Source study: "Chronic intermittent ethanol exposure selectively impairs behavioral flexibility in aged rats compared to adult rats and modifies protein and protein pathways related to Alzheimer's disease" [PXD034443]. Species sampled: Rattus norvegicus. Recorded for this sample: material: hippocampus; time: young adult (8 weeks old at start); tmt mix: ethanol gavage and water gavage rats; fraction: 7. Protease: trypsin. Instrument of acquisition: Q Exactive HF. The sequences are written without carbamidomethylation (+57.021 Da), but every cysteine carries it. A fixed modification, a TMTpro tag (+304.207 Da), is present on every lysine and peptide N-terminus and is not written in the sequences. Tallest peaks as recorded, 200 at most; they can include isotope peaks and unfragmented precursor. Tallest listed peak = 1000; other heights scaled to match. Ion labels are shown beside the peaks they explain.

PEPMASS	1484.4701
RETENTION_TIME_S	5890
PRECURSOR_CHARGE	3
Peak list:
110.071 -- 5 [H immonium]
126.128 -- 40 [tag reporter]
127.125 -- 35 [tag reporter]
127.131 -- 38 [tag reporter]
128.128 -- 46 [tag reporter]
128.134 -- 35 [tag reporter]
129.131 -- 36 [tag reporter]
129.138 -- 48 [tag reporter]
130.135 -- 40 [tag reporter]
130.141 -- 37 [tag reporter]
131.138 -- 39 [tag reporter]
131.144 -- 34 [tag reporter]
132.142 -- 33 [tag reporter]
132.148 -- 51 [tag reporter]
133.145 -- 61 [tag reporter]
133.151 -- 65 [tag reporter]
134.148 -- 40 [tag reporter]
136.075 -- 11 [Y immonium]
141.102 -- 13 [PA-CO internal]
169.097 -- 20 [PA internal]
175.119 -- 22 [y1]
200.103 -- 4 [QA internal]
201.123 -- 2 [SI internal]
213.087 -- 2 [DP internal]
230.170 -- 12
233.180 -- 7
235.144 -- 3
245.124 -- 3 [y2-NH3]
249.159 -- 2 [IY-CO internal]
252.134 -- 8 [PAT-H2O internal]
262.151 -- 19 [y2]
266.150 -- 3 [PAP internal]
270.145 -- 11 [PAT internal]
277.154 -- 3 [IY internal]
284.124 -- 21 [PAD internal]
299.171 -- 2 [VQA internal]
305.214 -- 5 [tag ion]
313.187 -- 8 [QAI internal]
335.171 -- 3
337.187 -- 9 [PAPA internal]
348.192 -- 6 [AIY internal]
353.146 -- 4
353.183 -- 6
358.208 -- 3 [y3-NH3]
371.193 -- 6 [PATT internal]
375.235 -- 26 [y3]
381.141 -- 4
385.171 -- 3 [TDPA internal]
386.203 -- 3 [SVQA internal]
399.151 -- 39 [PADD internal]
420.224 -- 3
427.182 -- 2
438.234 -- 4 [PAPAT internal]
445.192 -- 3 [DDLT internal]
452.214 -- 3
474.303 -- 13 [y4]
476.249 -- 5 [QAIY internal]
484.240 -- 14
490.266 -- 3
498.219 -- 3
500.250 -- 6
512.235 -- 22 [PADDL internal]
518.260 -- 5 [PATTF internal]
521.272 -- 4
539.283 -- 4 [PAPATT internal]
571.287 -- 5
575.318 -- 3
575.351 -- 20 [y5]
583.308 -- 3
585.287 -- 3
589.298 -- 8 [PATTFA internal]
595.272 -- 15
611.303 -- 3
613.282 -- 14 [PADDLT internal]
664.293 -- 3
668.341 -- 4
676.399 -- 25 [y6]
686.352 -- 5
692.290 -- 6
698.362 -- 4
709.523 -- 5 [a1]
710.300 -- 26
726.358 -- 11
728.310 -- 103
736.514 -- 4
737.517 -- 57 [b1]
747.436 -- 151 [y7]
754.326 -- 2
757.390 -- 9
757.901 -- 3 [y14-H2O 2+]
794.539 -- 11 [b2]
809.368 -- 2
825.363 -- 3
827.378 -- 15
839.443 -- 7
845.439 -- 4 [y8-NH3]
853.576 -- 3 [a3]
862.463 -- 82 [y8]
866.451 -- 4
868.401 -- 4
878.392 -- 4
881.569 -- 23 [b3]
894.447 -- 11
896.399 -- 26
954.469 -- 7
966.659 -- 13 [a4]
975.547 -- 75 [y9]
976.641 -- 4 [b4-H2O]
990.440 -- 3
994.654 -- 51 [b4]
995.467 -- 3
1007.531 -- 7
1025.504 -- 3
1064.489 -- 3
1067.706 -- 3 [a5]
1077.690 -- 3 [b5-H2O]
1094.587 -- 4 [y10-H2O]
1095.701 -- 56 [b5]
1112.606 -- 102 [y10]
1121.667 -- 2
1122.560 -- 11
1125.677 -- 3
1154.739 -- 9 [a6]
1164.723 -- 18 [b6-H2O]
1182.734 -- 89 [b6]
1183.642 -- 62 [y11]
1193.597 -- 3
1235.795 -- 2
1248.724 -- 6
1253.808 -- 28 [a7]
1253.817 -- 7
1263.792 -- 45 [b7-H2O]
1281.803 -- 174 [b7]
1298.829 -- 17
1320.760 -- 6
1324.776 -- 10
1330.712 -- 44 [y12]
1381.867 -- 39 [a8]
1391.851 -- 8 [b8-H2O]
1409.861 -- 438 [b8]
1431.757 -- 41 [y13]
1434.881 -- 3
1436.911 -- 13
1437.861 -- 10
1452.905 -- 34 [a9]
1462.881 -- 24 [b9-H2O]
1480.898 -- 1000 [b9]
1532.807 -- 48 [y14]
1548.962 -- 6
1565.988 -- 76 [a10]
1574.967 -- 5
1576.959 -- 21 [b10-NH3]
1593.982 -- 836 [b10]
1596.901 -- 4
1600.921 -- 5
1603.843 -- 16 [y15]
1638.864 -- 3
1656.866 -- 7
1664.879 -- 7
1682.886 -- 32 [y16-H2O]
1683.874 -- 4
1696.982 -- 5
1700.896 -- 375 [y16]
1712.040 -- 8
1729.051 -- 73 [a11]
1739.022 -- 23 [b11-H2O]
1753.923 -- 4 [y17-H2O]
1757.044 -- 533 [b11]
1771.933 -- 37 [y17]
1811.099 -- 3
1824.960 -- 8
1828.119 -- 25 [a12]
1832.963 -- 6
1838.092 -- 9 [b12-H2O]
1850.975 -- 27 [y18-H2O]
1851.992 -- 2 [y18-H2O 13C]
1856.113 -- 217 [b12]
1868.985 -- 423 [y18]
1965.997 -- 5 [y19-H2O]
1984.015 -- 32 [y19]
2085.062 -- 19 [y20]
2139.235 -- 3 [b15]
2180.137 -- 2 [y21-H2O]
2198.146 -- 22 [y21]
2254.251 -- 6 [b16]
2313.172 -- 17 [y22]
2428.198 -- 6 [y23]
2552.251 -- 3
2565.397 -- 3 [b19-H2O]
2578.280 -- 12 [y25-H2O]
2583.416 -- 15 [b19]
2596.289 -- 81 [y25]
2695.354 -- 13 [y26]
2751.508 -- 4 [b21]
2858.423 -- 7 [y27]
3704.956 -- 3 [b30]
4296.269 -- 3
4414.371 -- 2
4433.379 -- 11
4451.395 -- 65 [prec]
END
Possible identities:
1) KGSITSVQAIYVPADDLTDPAPATTFAHLDATTVLSR (confidence 99%)
Modified residues: only the fixed ones | Mass error: +0.1 ppm | Intensity explained: 92%